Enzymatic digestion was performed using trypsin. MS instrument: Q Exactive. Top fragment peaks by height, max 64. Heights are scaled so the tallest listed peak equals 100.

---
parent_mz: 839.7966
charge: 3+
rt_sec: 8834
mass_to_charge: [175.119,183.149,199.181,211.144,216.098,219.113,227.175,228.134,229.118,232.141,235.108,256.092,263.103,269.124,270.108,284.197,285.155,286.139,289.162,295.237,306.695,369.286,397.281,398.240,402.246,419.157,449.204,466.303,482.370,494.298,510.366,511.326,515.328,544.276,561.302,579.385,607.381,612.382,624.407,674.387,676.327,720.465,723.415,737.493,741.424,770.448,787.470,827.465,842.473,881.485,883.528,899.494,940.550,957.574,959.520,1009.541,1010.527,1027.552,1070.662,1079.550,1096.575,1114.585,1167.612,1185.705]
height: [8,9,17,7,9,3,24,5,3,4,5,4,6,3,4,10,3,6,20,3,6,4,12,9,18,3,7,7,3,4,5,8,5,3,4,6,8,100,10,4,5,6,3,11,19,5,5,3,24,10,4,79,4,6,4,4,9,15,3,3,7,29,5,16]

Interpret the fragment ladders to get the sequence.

For the precursor at m/z 839.7966 in charge state 3+, the neutral mass is 2516.368 Da.

y ions in order from the C-terminus, measured from water plus a proton (19.018):
y1 175.119: +156.101 = R
y2 232.141: +57.022 = G
y3 289.162: +57.021 = G
y4 402.246: +113.084 = L/I
y5 515.328: +113.082 = L/I
y6 612.382: +97.054 = P
y7 741.424: +129.042 = E
y8 842.473: +101.049 = T
y9 899.494: +57.021 = G
y10 1027.552: +128.058 = Q
y11 1114.585: +87.033 = S
From the last y ion to the intact peptide (MH+): 1402.79 = a gap of unknown composition

b series (read from the N-terminus; start 1.007, a proton):
b2 227.175: +226.168 = perhaps L/I + L/I
b4 397.281: +170.106 = a gap, perhaps A + V, or G + L/I
b5 510.366: +113.085 = L/I
b6 624.407: +114.041 = N
b7 737.493: +113.086 = L/I
b9 957.574: +220.081 = a gap, perhaps G + Y
b10 1070.662: +113.088 = L/I

Across the two ladders, b 1070.662 to the complement of y 1114.585: 333.14 = a gap, perhaps F + W

These steps get as far as [gap 226.168][gap 170.106]LNL[gap 220.081]L[gap 333.14]SQGTEPLLGGR, leaving the gaps open. L is written for L/I.

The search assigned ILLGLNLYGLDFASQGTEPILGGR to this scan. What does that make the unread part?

226.168 Da is IL, whose residues add up to 226.168.
170.106 Da is LG, whose residues add up to 170.106.
220.081 Da is YG, whose residues add up to 220.085.
333.14 Da is DFA, whose residues add up to 333.132.
Its calculated mass is 2516.364 Da, and the precursor gives 2516.368.

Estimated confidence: confident
Ions assigned: 175.119 y1 +R | 232.141 y2 +G | 289.162 y3 +G | 402.246 y4 +L | 515.328 y5 +I | 612.382 y6 +P | 306.695 y6^2 | 741.424 y7 +E | 842.473 y8 +T | 899.494 y9 +G | 1027.552 y10 +Q | 1114.585 y11 +S | 227.175 b2 +IL | 397.281 b4 +LG | 510.366 b5 +L | 624.407 b6 +N | 737.493 b7 +L | 957.574 b9 +YG | 1070.662 b10 +L | 723.415 y7-18 | 881.485 y9-18 | 1009.541 y10-18 | 1010.527 y10-17 | 1096.575 y11-18 | 1167.612 y12-18 | 607.381 b6-17 | 720.465 b7-17 | 883.528 b8-17 | 940.550 b9-17 | 199.181 a2 | 369.286 a4 | 482.370 a5 | 183.149 internal PI-28 | 211.144 internal PI | 216.098 internal SQ | 219.113 internal FA | 228.134 internal LN | 229.118 internal LD | 235.108 internal DF-28 | 263.103 internal DF | 284.197 internal LLG | 285.155 internal GLN | 286.139 internal GLD | 398.240 internal LGLN | 449.204 internal YGLD